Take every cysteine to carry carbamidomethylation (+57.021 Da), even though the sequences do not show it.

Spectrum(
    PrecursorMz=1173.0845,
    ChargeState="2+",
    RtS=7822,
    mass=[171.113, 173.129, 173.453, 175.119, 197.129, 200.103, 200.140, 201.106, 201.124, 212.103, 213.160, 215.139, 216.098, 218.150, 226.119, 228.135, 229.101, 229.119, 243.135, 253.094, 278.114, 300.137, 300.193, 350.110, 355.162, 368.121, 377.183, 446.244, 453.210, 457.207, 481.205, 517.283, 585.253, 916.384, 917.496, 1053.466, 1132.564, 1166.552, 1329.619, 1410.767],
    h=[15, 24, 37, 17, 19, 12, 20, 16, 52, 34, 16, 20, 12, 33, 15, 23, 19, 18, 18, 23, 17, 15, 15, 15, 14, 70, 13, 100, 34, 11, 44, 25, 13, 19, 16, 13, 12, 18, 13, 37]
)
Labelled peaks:
| m/z | ion |
|---|---|
| 200.14 | y2-H2O |
| 201.12 | y2-NH3 |
| 218.15 | y2 |
| 253.09 | b2 |
| 300.19 | y3-NH3 |
| 350.11 | b3-H2O |
| 355.16 | internal-PEQ |
| 368.12 | b3 |
| 453.21 | a4 |
| 481.21 | b4 |
| 917.50 | y9 |
| 1053.47 | b9 |
| 1166.55 | b10 |
| 1329.62 | b11 |
Match: HDDIPEQAFLYVGTIEEAVAK, 0.90
Formula: C106H161N25O35
Mass error: -1.8 ppm
Bonds covered: 8 of 20
Source protein: ATP synthase subunit beta (atpD, Q8RGE2)
Observed mass: 2344.154 Da
Residues the ladder does not order: H1-D2, P5-F9, G13-V19, A20-K21

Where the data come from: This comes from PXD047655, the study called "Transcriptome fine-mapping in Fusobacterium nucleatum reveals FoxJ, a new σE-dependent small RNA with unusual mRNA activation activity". The sample was obtained from Fusobacterium nucleatum subsp. nucleatum ATCC 23726. Sample details: strain: ATCC 23726; material: cells; genome: NZ_CP028109.1. Digest: trypsin. Which instrument and fragmentation? Orbitrap Fusion and HCD.